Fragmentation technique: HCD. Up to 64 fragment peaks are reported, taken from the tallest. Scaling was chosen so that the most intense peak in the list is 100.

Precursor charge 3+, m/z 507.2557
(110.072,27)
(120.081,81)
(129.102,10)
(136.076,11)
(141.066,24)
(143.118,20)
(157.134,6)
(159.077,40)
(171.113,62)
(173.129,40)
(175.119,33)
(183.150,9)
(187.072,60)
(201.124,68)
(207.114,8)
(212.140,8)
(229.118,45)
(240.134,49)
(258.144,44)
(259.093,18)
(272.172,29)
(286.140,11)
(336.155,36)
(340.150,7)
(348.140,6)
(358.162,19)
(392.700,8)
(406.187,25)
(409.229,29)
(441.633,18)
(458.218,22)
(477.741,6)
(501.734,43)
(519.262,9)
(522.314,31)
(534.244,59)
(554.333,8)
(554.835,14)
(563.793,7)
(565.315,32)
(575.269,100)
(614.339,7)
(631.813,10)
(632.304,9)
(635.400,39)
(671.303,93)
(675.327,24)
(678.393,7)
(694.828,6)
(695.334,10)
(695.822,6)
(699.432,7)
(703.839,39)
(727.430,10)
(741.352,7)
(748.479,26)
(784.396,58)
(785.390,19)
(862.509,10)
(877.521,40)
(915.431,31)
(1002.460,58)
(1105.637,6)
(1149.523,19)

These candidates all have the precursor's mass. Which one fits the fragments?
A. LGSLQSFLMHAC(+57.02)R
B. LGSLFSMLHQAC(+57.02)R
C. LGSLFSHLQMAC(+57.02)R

B

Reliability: 99%
Peak assignments: 175.119 = y1; 406.187 = y3; 534.244 = y4; 671.303 = y5; 336.155 = y5(2+); 784.396 = y6; 392.700 = y6(2+); 915.431 = y7; 458.218 = y7(2+); 1002.460 = y8; 501.734 = y8(2+); 1149.523 = y9; 575.269 = y9(2+); 631.813 = y10(2+); 675.327 = y11(2+); 703.839 = y12(2+); 171.113 = b2; 258.144 = b3; 694.828 = y12-H2O(2+); 240.134 = b3-H2O; 143.118 = a2; 173.129 = internal SL-CO; 201.124 = internal SL; 110.072 = immonium H; 120.081 = immonium F; 695.334 = y12-H2O(2+) M+1